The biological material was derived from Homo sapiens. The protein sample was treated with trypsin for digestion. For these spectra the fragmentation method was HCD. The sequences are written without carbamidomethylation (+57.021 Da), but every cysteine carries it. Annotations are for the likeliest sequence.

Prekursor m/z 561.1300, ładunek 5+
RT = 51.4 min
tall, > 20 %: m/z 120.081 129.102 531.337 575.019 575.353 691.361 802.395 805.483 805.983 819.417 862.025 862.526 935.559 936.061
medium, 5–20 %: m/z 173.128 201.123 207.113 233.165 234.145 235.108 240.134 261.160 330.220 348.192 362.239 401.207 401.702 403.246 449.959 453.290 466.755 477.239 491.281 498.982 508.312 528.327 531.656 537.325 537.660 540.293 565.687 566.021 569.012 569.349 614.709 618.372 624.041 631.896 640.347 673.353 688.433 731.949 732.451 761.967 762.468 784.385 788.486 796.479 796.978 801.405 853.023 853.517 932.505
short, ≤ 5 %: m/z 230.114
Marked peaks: 234.145 is y2 +SK, 362.239 is y3 +K, 491.281 is y4 +E, 691.361 is y6 +EA, 819.417 is y7 +Q, 932.505 is y8 +I, 466.755 is y8^2, 540.293 is y9^2 +F, 640.347 is y11^2 +SL, 403.246 is b3 +RFV, 531.337 is b4 +K, 330.220 is b5^2 +K, 453.290 is b7^2 +FV, 631.896 is b10^2 +KTQ, 688.433 is b11^2 +L, 761.967 is b12^2 +F, 508.312 is b12^3, 805.483 is b13^2 +S, 537.325 is b13^3, 862.025 is b14^2 +L, 575.019 is b14^3, 935.559 is b15^2 +F, 624.041 is b15^3, 129.102 is y1-18, 673.353 is y6-18, 801.405 is y7-18, 802.395 is y7-17, 401.207 is y7-18^2, 401.702 is y7-17^2, 788.486 is b6-18, 796.479 is b13-18^2, 796.978 is b13-17^2, 853.023 is b14-18^2, 853.517 is b14-17^2, 173.128 is int SL-28, 201.123 is int SL, 207.113 is int FS-28, 230.114 is int TQ, 233.165 is int LF-28, 235.108 is int FS, 261.160 is int LF, 348.192 is int LFS, 120.081 is imm F, 537.660 is b13^3 13C, 575.353 is b14^3 13C, 762.468 is b12^2 13C, 805.983 is b13^2 13C, 862.526 is b14^2 13C, 936.061 is b15^2 13C
Peptide call: RFVKKFVKTQLFSLFIQEAEKSK
Assignment confidence: high
Calculated mass: 2800.6004 Da
Precursor error: +4.7 ppm
Matched intensity: 87%
Source protein: DENN domain-containing protein 2D (DENND2D, Q9H6A0)
Organism: Homo sapiens
Order not shown by the fragments: R1-V3, F6-V7, K8-Q10, E18-A19, S22-K23